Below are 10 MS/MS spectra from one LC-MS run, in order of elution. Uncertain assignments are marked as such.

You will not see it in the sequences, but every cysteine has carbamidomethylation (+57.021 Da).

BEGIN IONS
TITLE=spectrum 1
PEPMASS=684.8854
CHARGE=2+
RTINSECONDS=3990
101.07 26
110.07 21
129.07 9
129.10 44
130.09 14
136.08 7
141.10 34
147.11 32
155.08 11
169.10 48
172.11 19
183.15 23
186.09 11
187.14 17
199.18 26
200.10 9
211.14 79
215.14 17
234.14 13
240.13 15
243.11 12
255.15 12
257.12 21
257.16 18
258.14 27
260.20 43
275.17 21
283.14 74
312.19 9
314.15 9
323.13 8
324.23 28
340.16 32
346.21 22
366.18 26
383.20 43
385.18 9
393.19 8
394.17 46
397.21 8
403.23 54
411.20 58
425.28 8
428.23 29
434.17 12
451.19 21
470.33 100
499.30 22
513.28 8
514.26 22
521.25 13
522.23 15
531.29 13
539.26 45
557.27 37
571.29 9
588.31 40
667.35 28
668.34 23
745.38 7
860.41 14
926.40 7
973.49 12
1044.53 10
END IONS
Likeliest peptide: IIPAIDENNQLK isolated at M+1
Est. probability: 90%
Competing matches: -
Explained intensity: 18%
Fragment annotation: imm. Q (101.07) | y1-H2O (129.10) | y1-NH3 (130.09) | y1 (147.11) | a2 (199.18) | y2 (260.20) | b3 (324.23) | y9-NH3++ (514.26) | y6 (745.38) | y7 (860.41) | y8 (973.49) | y9 (1044.53)

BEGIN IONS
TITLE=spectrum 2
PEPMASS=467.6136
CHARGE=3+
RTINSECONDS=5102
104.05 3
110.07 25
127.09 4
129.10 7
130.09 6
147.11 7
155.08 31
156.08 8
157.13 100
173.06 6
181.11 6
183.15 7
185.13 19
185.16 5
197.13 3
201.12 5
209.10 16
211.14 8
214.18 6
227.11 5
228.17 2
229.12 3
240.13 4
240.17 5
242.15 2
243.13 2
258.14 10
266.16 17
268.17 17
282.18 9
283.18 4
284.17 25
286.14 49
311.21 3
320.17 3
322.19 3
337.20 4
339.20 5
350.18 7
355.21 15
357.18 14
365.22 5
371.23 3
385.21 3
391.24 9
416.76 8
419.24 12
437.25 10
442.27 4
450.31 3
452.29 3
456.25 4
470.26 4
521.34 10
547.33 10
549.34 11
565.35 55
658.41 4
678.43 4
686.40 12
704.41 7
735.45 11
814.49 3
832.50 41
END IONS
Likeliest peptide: AIGDIVPGLPLAHK
Est. probability: 99%
Competing matches: -
Precursor mass error: +0.2 ppm
Explained intensity: 80%
Fragment annotation: imm. H (110.07) | int. PG-CO (127.09) | y1-H2O (129.10) | y1-NH3 (130.09) | y1 (147.11) | int. PG (155.08) | a2 (157.13) | int. GD (173.06) | int. AH-CO (181.11) | int. LP-CO (183.15) | b2 (185.13) | int. VP (197.13) | int. DI-CO (201.12) | int. AH (209.10) | int. LP (211.14) | int. DI (229.12) | b3 (242.15) | y2-H2O (266.16) | int. PGL (268.17) | int. PLA (282.18) | y5++ (283.18) | y2 (284.17) | int. IGD (286.14) | int. LAH (322.19) | y3-H2O (337.20) | y3 (355.21) | b4 (357.18) | int. PGLP (365.22) | int. GDIV (385.21) | y8++ (416.76) | int. PLAH (419.24) | a5 (442.27) | b5 (470.26) | int. PGLPLA (549.34) | y5 (565.35) | y6 (678.43) | y7 (735.45) | y8 (832.50)

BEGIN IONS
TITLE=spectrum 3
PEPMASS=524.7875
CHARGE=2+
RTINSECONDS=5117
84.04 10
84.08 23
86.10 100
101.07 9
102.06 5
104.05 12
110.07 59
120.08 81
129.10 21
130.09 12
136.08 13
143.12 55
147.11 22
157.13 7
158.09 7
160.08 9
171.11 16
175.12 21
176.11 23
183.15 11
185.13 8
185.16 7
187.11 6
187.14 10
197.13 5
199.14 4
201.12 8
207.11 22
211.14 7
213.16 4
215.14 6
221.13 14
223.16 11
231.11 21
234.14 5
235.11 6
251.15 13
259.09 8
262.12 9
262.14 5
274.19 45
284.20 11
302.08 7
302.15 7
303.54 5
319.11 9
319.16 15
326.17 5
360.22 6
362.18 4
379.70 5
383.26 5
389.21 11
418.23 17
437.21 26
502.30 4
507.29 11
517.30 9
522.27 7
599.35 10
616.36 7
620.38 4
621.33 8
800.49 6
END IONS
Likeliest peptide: AVEEIFNVK
Est. probability: 80%
Competing matches: other, probability 20%
Fragment annotation: imm. E-H2O (84.04) | imm. K-NH3 (84.08) | imm. L/I (86.10) | imm. E (102.06) | imm. F (120.08) | y1-H2O (129.10) | y1-NH3 (130.09) | a2 (143.12) | y1 (147.11) | b2 (171.11) | y3 (360.22) | y4 (507.29) | y5 (620.38)

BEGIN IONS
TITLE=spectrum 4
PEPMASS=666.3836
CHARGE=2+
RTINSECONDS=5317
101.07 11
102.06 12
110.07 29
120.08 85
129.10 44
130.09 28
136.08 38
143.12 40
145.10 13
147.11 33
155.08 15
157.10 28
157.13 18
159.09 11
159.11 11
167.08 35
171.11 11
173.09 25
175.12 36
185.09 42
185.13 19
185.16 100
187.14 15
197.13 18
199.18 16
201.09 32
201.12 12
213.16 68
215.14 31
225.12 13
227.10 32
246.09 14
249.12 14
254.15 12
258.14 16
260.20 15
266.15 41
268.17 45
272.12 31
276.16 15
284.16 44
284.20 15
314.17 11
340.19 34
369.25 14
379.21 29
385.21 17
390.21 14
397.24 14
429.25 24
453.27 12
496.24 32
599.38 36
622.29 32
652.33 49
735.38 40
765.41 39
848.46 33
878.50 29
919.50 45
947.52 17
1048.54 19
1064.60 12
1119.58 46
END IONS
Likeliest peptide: GIPSVILGVGYEK
Est. probability: 99%
Competing matches: -
Precursor mass error: +2.2 ppm
Explained intensity: 31%
Fragment annotation: imm. E (102.06) | y1-H2O (129.10) | y1-NH3 (130.09) | imm. Y (136.08) | a2 (143.12) | y1 (147.11) | b2 (171.11) | y2-H2O (258.14) | int. PSV-H2O (266.15) | b3 (268.17) | y2 (276.16) | int. PSV (284.16) | int. ILG (284.20) | int. IPSV (397.24) | y4 (496.24) | y6 (652.33) | y7 (765.41) | y8 (878.50) | y10 (1064.60)

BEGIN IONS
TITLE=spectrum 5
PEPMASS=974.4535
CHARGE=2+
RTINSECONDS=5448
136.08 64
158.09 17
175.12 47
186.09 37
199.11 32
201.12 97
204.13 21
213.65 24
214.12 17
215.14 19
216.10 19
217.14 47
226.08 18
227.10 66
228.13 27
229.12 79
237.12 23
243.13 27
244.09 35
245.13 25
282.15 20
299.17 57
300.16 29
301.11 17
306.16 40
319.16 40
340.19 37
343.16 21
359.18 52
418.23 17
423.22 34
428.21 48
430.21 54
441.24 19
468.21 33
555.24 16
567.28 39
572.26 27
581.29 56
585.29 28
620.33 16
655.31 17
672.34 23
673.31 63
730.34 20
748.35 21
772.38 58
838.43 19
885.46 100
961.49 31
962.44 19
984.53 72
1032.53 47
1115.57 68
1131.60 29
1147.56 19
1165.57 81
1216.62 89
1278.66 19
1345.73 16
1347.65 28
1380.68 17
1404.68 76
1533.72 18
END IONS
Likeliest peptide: DLAN(deam)EGMTMVIVTHEMR
Est. probability: 80%
Competing matches: DLANEGMTMVIVTHEMR isolated at M+1, probability 5%
Deamidation and a 13C precursor both add about 1 Da.
Fragment annotation (top candidate): y1-NH3 (158.09) | y1 (175.12) | a2 (201.12) | b2 (229.12) | b3-H2O (282.15) | b3 (300.16) | y2 (306.16) | y4-NH3 (555.24) | y4 (572.26) | y5 (673.31) | b14-H2O++ (748.35) | y6 (772.38) | y7 (885.46) | y8 (984.53) | y9 (1115.57) | y10 (1216.62) | y11 (1347.65) | y12 (1404.68) | y13 (1533.72)

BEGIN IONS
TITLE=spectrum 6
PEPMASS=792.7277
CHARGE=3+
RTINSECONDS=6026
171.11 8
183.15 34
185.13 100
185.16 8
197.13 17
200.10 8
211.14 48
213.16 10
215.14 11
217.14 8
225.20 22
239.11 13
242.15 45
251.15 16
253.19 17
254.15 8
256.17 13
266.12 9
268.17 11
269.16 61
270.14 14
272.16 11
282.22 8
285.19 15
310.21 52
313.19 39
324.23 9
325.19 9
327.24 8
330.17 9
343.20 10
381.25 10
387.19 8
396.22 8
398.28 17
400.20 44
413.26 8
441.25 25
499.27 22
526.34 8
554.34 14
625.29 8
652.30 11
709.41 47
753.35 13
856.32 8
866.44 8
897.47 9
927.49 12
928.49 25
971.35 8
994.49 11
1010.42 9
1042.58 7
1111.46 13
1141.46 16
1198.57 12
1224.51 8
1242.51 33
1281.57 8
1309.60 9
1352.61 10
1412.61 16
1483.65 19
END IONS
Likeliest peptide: ALAGLTGLDTHQADDGMPLVMLH
Est. probability: 90%
Competing matches: -
Precursor mass error: -0.0 ppm
Explained intensity: 50%
Fragment annotation: b2 (185.13) | int. LAG (242.15) | y2-H2O (251.15) | int. GLT-H2O (254.15) | b3 (256.17) | y2 (269.16) | int. GLT (272.16) | a4 (285.19) | int. PLV (310.21) | b4 (313.19) | int. LDT (330.17) | int. AGLT (343.20) | int. TGLD (387.19) | y3 (400.20) | int. MPLV (441.25) | y4 (499.27) | int. PLVML (554.34) | y6 (709.41) | y8 (897.47) | y11 (1198.57) | y12-NH3 (1309.60)

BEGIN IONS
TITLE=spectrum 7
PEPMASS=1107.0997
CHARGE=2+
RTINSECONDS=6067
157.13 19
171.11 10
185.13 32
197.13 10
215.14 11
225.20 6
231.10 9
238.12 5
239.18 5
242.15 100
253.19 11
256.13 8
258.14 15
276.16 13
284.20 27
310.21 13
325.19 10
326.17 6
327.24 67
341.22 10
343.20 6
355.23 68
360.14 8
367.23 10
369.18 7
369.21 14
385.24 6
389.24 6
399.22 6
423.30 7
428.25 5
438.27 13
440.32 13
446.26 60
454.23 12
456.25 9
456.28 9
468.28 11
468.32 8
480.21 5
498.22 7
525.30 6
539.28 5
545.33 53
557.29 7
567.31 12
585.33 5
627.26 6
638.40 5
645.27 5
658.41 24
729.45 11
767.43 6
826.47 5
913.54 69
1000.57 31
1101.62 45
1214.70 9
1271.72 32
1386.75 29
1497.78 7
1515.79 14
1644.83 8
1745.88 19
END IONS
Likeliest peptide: ALGLITEEN(deam)GITSPSAIVGLEK
Est. probability: 99%
Competing matches: -
Precursor mass error: +0.5 ppm
Explained intensity: 82%
Fragment annotation: a2 (157.13) | int. LG (171.11) | b2 (185.13) | int. IT-H2O (197.13) | int. IT (215.14) | int. TE (231.10) | int. PSA-H2O (238.12) | b3 (242.15) | int. PSA (256.13) | y2-H2O (258.14) | y2 (276.16) | int. LGL (284.20) | a4 (327.24) | int. AIVG (341.22) | b4 (355.23) | int. TEE (360.14) | int. PSAI (369.21) | int. GLIT (385.24) | y3 (389.24) | int. ITSP (399.22) | y4-H2O (428.25) | a5 (440.32) | y4 (446.26) | int. PSAIV (468.28) | b5 (468.32) | int. PSAIVG (525.30) | y5 (545.33) | y6 (658.41) | y7 (729.45) | y9 (913.54) | y10 (1000.57) | y11 (1101.62) | y12 (1214.70) | y13 (1271.72) | y14 (1386.75) | y15-H2O (1497.78) | y15 (1515.79) | y16 (1644.83) | y17 (1745.88)

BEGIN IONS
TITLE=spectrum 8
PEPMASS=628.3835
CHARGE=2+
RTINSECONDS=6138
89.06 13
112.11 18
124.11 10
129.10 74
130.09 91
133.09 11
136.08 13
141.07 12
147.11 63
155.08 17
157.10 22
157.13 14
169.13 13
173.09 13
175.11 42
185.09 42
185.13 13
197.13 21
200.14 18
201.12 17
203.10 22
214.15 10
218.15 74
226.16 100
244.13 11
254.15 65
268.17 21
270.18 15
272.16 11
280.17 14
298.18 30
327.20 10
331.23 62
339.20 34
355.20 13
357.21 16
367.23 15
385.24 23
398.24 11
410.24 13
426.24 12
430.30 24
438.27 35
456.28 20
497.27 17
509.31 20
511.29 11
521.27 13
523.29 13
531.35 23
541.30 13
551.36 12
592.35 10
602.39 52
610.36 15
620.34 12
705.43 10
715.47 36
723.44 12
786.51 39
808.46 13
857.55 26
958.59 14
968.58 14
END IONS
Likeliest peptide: TT(-h2o)LTAAIATVLAK
Est. probability: 40%
Competing matches: T(-h2o)TLTAAIATVLAK, probability 40%; other, probability 20%
The fragments leave the site open.
Fragment annotation (top candidate): y1-H2O (129.10) | y1-NH3 (130.09) | y1 (147.11) | int. TA-H2O (155.08) | a2 (157.10) | int. AI-CO (157.13) | int. T(-h2o)L-CO (169.13) | int. TA (173.09) | b2 (185.09) | int. AI (185.13) | int. T(-h2o)L (197.13) | y2-H2O (200.14) | y2-NH3 (201.12) | y2 (218.15) | int. TAA (244.13) | int. ATV-H2O (254.15) | a3 (270.18) | int. ATV (272.16) | b3-H2O (280.17) | b3 (298.18) | int. AAIA (327.20) | y3 (331.23) | int. LTAA (357.21) | y8-NH3++ (385.24) | y4 (430.30) | b6-H2O (523.29) | y5 (531.35) | b6 (541.30) | y6 (602.39) | y7 (715.47) | y8 (786.51) | b9-H2O (808.46) | y9 (857.55) | y10 (958.59)

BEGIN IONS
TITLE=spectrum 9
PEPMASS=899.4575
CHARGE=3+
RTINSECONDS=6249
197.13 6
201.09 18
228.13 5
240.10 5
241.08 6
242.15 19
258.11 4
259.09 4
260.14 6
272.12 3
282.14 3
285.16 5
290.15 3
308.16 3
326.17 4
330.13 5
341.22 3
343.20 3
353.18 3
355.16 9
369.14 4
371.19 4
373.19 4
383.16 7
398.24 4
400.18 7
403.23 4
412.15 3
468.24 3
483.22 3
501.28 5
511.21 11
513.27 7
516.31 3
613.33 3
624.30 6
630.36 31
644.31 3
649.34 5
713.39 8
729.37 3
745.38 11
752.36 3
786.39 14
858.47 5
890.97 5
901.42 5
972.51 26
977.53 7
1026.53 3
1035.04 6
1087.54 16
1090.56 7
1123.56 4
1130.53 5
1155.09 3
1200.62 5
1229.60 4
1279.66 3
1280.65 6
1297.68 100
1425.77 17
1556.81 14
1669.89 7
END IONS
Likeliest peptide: GLAEEQN(deam)GVQLMKPIDNLDNLLDR
Est. probability: 98%
Competing matches: -
Precursor mass error: +0.7 ppm
Explained intensity: 79%
Fragment annotation: int. AE (201.09) | int. VQ (228.13) | int. EQ-H2O (240.10) | int. EE-H2O (241.08) | b3 (242.15) | int. EQ (258.11) | int. EE (259.09) | int. MK (260.14) | int. N(deam)GV (272.12) | int. GVQ (285.16) | y2 (290.15) | int. PID (326.17) | int. AEE (330.13) | int. VQL (341.22) | a4 (343.20) | b4-H2O (353.18) | b4 (371.19) | y6++ (373.19) | int. GVQL (398.24) | int. QN(deam)GV (400.18) | y3 (403.23) | y4 (516.31) | y5-NH3 (613.33) | y5 (630.36) | y11++ (649.34) | y12++ (713.39) | y6 (745.38) | y7 (858.47) | y15-NH3++ (890.97) | y8 (972.51) | y17++ (977.53) | y18-NH3++ (1026.53) | y18++ (1035.04) | y9 (1087.54) | y19-NH3++ (1090.56) | y20-NH3++ (1155.09) | y10 (1200.62) | y11-H2O (1279.66) | y11-NH3 (1280.65) | y11 (1297.68) | y12 (1425.77) | y13 (1556.81) | y14 (1669.89)

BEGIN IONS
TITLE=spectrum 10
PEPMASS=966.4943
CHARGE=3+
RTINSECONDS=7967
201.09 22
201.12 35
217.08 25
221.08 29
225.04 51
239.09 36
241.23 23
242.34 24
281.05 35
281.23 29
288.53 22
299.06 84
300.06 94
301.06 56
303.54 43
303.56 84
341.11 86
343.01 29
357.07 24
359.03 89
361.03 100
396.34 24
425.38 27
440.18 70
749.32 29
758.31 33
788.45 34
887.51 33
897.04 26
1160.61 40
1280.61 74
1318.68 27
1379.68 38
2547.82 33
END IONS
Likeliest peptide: TVYGSEETPEFLLLASGSEVSLAVEAAK
Est. probability: 60%
Competing matches: other, probability 40%
Fragment annotation: b2 (201.12) | y8 (788.45) | y9 (887.51) | y12 (1160.61) | y14 (1318.68)

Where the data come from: Sample species: Staphylococcus aureus. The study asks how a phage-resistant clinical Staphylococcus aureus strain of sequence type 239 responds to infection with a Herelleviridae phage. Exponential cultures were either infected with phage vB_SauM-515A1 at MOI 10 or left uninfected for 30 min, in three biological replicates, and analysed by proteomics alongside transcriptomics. The proteins underwent trypsin digestion. Acquisition was done on Q Exactive HF.